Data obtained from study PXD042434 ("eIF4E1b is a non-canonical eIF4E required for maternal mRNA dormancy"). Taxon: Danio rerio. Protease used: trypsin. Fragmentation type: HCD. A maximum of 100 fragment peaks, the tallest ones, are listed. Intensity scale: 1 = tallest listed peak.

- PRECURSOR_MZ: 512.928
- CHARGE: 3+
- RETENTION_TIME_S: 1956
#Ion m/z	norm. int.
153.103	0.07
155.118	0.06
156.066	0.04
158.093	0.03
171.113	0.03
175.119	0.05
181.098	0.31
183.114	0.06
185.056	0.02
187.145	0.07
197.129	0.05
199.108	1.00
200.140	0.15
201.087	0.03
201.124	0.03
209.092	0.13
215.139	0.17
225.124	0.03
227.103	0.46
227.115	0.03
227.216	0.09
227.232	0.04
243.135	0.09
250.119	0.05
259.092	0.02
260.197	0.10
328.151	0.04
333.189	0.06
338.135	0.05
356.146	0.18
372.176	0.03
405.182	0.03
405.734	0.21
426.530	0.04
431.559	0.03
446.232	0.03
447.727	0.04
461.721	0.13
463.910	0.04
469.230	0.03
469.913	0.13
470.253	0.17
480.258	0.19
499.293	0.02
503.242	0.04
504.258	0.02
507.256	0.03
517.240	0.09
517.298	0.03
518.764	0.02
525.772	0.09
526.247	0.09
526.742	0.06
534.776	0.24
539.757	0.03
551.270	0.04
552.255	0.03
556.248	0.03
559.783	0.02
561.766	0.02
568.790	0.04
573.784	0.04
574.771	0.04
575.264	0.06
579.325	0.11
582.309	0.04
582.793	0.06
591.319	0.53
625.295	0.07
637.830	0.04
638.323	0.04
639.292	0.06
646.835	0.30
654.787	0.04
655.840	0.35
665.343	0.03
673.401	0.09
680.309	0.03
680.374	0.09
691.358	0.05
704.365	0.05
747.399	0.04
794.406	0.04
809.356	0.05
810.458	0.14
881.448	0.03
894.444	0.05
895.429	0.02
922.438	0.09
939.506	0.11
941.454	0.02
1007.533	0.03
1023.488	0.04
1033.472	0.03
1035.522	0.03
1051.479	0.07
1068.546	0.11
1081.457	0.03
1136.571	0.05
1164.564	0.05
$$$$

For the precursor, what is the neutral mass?
The expression (m/z − 1.00728) × 3 evaluates to 1535.762 Da.

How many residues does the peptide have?
It contains 12 residues.

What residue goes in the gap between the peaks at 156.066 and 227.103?
The residue mass of alanine (A) is 71.037, which matches the gap of 71.037.

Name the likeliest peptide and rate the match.
[+26.0157]-EAELEEHREQIK, probability 85% / another sequence or form, probability 15%

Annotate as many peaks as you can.
156.066 [b_1] | 199.108 [a_2] | 201.087 [int AE] | 209.092 [b_2-H2O] | 215.139 [int EL-CO] | 225.124 [int EL-H2O] | 227.103 [b_2] | 243.135 [int EL] | 259.092 [int EE] | 260.197 [y_2] | 328.151 [a_3] | 338.135 [b_3-H2O] | 356.146 [b_3] | 372.176 [int ELE] | 405.734 [y_6++] | 469.230 [b_4] | 470.253 [y_7++] | 499.293 [y_4-H2O] | 507.256 [prec-NH3+++] | 517.298 [y_4] | 525.772 [y_8-H2O++] | 534.776 [y_8++] | 551.270 [int HREQ] | 552.255 [int EEHR] | 575.264 [b_9++] | 582.309 [y_9-H2O++] | 591.319 [y_9++] | 639.292 [b_10++] | 646.835 [y_10-H2O++] | 655.840 [y_10++] | 673.401 [y_5] | 691.358 [y_11++] | 810.458 [y_6] | 939.506 [y_7] | 1068.546 [y_8]

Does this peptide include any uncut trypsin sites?
1 left uncut: after R8.

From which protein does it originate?
Eukaryotic translation initiation factor 4 gamma 1a isoform X1 (eif4g1a, A0A8M3B020), residues 1031 to 1042.

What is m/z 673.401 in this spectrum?
It is y_5 at m/z 673.401: the last 5 residues (REQIK), charge 1+.